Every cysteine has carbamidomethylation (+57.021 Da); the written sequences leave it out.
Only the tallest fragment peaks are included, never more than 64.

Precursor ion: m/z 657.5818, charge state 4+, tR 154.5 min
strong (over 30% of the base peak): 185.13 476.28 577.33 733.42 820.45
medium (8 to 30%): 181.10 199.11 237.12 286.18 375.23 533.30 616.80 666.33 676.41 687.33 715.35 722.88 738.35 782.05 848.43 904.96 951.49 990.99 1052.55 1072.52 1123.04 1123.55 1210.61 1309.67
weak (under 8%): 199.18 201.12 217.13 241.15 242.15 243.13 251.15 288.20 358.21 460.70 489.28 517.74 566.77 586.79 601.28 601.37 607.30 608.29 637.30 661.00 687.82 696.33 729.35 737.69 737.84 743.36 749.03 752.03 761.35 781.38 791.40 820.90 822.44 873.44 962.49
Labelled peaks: nothing assigned
Best hit: no peptide assigned
Measured neutral mass: 2626.298 Da

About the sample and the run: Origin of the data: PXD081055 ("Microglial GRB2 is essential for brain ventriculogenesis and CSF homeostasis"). The sample analysed here came from Mus musculus. Conditions of this sample: material: whole brain; genotype: microglia-specific Grb2 knockout (Cx3cr1-Cre Grb2 fl/fl); health: hydrocephalus. Peptides were generated by digestion with trypsin. The measurements used Q Exactive Plus as the mass spectrometer and HCD for fragmentation.